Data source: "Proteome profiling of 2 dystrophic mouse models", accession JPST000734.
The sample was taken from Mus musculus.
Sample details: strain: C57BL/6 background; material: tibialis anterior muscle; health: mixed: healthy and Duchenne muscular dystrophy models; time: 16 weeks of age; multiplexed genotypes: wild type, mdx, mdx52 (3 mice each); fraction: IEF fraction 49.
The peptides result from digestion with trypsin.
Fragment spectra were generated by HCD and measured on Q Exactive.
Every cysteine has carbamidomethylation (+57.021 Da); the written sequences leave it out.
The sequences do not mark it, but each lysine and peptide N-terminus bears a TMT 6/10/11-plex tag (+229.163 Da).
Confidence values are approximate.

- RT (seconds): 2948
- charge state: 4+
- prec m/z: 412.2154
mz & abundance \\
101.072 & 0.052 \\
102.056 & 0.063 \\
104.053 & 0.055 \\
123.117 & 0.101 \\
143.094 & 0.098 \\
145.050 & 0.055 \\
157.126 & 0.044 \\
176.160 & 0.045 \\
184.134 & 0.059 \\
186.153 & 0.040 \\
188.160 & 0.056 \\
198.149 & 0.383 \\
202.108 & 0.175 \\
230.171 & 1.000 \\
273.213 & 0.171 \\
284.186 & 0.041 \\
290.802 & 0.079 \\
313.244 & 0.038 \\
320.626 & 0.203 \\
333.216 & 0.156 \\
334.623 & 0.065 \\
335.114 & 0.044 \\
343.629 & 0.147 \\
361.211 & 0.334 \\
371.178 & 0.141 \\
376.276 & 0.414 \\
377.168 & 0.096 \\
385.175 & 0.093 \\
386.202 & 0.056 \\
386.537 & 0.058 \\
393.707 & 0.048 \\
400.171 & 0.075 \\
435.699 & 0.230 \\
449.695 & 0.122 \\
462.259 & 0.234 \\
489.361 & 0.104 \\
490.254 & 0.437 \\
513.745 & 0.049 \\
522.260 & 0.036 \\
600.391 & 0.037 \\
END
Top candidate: MELQEMQLK and a calcium ion in place of two protons (+37.947 Da), position not fixed by the fragments, probability 90%
Source protein: Tropomyosin beta chain (Tpm2, P58774)
Position in protein: 141-149
Taxon: Mus musculus
Interpreted peaks: y(1) = 376.276; y(2) = 489.361; y(6) 2+ = 522.260; b(1) = 361.211; b(2) = 490.254; y(3)-NH3 = 600.391; y(6)-NH3 2+ = 513.745; a(1) = 333.216; a(2) = 462.259; immonium Q = 101.072; immonium E = 102.056; immonium M = 104.053; intact tag = 230.171